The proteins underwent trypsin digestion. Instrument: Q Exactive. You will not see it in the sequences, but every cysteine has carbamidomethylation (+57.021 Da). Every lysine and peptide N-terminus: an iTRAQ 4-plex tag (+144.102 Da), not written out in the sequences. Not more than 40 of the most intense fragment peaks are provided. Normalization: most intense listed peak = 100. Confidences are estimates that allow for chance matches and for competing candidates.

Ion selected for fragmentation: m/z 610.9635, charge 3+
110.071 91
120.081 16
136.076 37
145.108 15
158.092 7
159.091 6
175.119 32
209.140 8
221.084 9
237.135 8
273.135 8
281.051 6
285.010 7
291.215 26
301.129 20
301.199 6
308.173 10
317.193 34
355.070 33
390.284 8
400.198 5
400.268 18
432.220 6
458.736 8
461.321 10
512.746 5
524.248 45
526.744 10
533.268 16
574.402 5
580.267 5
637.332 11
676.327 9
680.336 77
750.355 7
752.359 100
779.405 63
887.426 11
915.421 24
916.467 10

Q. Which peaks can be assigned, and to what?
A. 175.119 is y1 | 317.193 is y3 | 432.220 is y4 | 533.268 is y5 | 680.336 is y6 | 779.405 is y7 | 916.467 is y8 | 458.736 is y8++ | 308.173 is b1 | 524.248 is b3 | 637.332 is b4 | 752.359 is b5 | 915.421 is b6 | 526.744 is b7++ | 158.092 is y1-NH3 | 887.426 is a6 | 209.140 is internal HV-CO | 237.135 is internal HV | 273.135 is internal YH-CO | 301.129 is internal YH | 400.198 is internal YHV | 110.071 is imm. H | 120.081 is imm. F | 136.076 is imm. Y | 145.108 is intact tag

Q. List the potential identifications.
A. YTDIDYHVFTDAAR 0.99

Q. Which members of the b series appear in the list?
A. b1, b3, b4, b5, b6 and b7.

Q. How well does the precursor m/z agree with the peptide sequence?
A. -1.1 ppm, based on a calculated m/z of 610.9641.

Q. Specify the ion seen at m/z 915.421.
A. mz=915.421; ion=b6; description=the first 6 residues (YTDIDY), charge 1+

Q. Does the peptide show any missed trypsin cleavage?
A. No missed cleavages.